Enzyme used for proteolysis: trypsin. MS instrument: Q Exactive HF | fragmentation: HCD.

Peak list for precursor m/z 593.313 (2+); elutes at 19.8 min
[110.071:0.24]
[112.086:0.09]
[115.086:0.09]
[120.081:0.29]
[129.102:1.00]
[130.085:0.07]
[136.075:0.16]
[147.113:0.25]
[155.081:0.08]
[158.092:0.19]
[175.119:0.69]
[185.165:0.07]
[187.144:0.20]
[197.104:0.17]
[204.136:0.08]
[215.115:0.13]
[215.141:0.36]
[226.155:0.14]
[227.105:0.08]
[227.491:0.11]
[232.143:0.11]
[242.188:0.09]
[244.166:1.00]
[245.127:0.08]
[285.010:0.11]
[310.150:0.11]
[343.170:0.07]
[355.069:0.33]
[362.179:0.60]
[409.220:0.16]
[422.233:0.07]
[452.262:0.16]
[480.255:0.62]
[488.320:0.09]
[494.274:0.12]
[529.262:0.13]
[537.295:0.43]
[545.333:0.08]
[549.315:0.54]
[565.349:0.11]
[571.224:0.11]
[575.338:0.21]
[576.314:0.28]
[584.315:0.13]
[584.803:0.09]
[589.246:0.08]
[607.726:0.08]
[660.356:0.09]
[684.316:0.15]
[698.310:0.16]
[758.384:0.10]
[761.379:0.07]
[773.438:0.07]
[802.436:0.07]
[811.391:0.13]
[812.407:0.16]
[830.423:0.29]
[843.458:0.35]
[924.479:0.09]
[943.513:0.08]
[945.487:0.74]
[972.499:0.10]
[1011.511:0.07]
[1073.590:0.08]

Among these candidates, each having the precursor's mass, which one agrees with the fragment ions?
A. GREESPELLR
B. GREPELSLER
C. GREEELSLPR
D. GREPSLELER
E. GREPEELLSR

E, sequence GREPEELLSR.

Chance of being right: 99%
Interpreted peaks: 112.09 [Imm-R-NH3], 158.09 [y1-NH3], 175.12 [y1], 197.10 [b2-NH3], 245.13 [y2-NH3], 343.17 [b3], 422.23 [y7++], 488.32 [y4], 584.32 [parent-H2O++], 584.80 [parent-NH3++], 698.31 [b6], 811.39 [b7], 843.46 [y7], 924.48 [b8], 972.50 [y8], 1011.51 [b9]
Looks chimeric with: IKGDLDTSIPK, charge 2, m/z 593.84; its peaks: 147.11 [y1], 242.19 [b2], 244.17 [y2], 545.33 [y5], 660.36 [y6], 773.44 [y7], 830.42 [b8], 943.51 [b9], 945.49 [y9], 1073.59 [y10]